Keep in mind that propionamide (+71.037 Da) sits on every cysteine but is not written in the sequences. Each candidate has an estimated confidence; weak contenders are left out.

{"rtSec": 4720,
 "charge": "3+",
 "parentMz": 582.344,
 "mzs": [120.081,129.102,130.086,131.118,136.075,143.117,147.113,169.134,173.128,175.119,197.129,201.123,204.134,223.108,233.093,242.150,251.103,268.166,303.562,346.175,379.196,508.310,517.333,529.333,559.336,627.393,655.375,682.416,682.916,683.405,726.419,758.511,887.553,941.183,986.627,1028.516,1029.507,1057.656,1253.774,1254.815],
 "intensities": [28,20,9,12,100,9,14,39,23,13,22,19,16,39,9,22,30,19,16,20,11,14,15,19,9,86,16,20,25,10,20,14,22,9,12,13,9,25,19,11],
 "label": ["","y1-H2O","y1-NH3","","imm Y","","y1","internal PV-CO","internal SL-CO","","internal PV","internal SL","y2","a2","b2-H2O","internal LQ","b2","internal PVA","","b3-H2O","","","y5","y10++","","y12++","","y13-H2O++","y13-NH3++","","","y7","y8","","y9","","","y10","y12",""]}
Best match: YSLQPVAVELKSLLGK (confidence 99%)
Bond coverage: 9 of 15; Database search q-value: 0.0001; Observed mass: 1744.010 Da
Probably mixed in: VNEM[Oxidation]IIGGGMAFTFLK (3+, m/z 581.96): y4 508.310, y5 655.375, y6 726.419, y10 1028.516

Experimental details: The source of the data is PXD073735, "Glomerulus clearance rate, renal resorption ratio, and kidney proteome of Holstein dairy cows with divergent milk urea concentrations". Material from Bos taurus was analysed. Sample conditions: strain: German Holstein; material: kidney cortex and medulla; medium: total mixed ration, 15% crude protein. Digestion: trypsin. For these measurements the instrument was Q Exactive HF.